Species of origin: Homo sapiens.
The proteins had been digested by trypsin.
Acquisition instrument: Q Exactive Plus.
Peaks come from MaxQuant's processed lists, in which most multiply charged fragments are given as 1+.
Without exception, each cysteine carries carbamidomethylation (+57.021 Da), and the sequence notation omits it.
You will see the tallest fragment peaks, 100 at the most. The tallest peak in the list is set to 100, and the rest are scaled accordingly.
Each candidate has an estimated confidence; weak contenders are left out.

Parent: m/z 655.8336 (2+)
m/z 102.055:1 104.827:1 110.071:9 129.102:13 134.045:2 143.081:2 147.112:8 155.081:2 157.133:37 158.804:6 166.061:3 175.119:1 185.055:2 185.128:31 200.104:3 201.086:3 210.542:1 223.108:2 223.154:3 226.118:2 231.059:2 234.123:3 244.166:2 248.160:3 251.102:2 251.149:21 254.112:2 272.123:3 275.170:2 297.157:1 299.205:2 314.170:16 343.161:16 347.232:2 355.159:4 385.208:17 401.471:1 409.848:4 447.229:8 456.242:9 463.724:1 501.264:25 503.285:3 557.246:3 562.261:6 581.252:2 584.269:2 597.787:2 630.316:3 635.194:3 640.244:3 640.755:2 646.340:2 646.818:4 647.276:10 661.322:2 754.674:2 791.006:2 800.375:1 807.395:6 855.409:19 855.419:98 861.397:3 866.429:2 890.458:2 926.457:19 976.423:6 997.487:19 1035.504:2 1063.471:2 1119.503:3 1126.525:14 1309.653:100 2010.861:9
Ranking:
1) AIEAAPQEPEQK - very high
Modified residues: none
Calculated monoisotopic mass: 1309.6514 Da
Mass error: +1.0 ppm
Bond coverage: 8 of 11
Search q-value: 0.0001
Protein match: FLYWCH family member 2 (FLYWCH2, Q96CP2)
Protein positions: 90-101
Taxon: Homo sapiens
Measured neutral mass: 1309.653 Da
Residues the ladder does not order: A1-I2, P6-Q7, P9-E10
Peak annotations:
| m/z | ion |
|---|---|
| 102.055 | immonium E |
| 129.102 | y1-H2O |
| 143.081 | internal AA |
| 147.112 | y1 |
| 157.133 | a2 |
| 185.128 | b2 |
| 201.086 | internal EA |
| 226.118 | internal PQ |
| 254.112 | internal EAA-H2O |
| 272.123 | internal EAA |
| 275.170 | y2 |
| 297.157 | internal APQ |
| 314.170 | b3 |
| 355.159 | internal PQE |
| 385.208 | b4 |
| 456.242 | b5 |
| 463.724 | y8 2+ |
| 501.264 | y4 |
| 581.252 | internal PQEPE |
| 630.316 | y5 |
| 646.818 | precursor-H2O 2+ |
| 855.419 | y7 |
| 926.457 | y8 |
| 997.487 | y9 |
| 1126.525 | y10 |